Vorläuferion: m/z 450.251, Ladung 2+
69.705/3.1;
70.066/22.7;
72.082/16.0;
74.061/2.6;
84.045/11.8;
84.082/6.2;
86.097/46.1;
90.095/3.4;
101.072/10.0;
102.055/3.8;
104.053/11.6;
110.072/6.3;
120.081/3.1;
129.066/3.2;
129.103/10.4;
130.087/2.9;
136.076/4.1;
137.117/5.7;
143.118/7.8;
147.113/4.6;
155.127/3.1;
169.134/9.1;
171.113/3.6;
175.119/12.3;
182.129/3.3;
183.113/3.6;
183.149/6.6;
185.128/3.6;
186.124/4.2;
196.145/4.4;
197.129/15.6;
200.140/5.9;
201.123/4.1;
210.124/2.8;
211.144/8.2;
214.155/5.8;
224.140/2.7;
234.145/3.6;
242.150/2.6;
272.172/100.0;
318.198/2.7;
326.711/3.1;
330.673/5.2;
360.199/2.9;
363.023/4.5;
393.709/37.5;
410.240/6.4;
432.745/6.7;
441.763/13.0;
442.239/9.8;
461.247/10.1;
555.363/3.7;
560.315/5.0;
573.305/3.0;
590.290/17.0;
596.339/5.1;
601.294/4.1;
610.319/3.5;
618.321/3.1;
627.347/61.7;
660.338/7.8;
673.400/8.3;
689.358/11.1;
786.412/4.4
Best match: LPVSEAQR
Confidence in the match: highly likely, 95%
Modified residues: none
Formula: C38H66N12O13
Monoisotopic mass: 898.4872 Da
Explained intensity: 33%
Backbone bonds with an ion: 4 of 7
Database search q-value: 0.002
Protein match: Sulfite oxidase, mitochondrial (shop, Q9VWP4)
Organism: Drosophila melanogaster
Precursor neutral mass: 898.487 Da
What each peak is:
  175.119 y(1)
  590.290 y(5)
  689.358 y(6)
  786.412 y(7)
  393.709 y(7)++
  211.144 b(2)
  183.149 a(2)
  70.066 P immonium
  72.082 V immonium
  84.045 E-H2O immonium
  86.097 L/I immonium
  101.072 Q immonium
  102.055 E immonium

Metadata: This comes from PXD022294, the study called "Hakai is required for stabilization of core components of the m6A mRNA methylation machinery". The sample comes from Drosophila melanogaster. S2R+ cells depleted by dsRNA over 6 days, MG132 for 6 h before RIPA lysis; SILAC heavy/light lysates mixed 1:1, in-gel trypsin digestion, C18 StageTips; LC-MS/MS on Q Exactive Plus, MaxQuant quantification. The sample: strain: S2R+; material: cells; silac mix: Hakai knockdown (heavy) vs lacZ control knockdown (light), forward. Protein digestion was performed with trypsin. Which instrument and fragmentation? Q Exactive Plus and HCD.